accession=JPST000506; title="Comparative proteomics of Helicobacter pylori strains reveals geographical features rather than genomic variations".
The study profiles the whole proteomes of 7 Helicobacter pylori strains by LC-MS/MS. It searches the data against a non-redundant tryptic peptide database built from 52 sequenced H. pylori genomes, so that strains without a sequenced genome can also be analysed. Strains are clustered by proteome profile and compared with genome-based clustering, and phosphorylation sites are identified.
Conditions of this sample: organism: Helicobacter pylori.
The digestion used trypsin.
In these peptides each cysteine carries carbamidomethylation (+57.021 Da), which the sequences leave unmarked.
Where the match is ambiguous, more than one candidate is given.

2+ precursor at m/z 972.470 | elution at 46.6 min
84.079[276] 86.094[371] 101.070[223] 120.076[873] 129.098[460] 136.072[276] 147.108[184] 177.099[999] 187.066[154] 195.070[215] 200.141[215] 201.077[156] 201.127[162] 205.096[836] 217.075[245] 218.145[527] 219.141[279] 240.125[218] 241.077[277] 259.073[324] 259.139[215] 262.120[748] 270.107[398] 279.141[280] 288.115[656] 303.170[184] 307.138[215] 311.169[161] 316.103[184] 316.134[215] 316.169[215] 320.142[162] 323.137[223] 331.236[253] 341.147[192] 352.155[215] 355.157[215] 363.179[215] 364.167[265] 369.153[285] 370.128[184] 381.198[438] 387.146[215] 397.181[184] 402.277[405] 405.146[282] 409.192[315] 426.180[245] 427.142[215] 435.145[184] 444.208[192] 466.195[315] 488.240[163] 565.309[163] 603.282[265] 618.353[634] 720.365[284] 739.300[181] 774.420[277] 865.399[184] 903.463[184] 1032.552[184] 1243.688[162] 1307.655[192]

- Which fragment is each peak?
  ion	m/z
y1	147.108
y2	218.145
y3	331.236
y4	402.277
y6	618.353
y8	774.420
y9	903.463
y10	1032.552
y12	1307.655
b2	205.096
b3	262.120
b4	409.192
y2-H2O	200.141
y2-NH3	201.127
a2	177.099
a4	381.198
int EM[Oxidation]Q	405.146
K-NH3 immonium	84.079
L/I immonium	86.094
Q immonium	101.070

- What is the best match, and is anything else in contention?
  * GFGFVEM[Oxidation]QEEGVSEAIAK (99%)